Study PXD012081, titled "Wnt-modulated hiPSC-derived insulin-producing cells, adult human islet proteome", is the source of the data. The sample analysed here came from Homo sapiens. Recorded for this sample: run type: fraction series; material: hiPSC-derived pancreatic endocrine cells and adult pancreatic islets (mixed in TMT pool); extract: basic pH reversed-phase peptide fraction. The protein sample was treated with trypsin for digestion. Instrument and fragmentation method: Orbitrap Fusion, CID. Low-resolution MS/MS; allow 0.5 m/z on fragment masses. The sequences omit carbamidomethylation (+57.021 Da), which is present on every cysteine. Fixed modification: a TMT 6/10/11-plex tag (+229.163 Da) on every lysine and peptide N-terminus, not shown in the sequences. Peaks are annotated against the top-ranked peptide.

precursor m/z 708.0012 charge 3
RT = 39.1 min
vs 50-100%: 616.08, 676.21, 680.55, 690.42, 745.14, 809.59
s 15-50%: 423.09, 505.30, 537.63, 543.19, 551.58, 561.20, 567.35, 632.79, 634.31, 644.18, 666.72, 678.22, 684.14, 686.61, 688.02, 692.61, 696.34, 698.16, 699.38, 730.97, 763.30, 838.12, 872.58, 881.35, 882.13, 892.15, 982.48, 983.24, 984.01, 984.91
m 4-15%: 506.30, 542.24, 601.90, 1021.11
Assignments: 505.30 = y4; 634.31 = y5; 763.30 = y6; 551.58 = b7(2+); 616.08 = b8(2+); 680.55 = b9(2+); 745.14 = b10(2+); 809.59 = b11(2+); 838.12 = b12(2+); 881.35 = b13(2+); 542.24 = b7-H2O(2+); 872.58 = b13-H2O(2+); 506.30 = y4 13C
Top hit: SLREEQEEEEEGSWR (prob. 99%)
PTMs: only the fixed ones | Molecular formula: C85[13C]4H137N24[15N]O35 | Calculated monoisotopic mass: 2120.9813 Da | Bond coverage: 7 of 14 | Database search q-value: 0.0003 | Protein match: GRB10-interacting GYF protein 1 (GIGYF1, O75420) | Organism: Homo sapiens | Residues the ladder does not order: S1-E7, W14-R15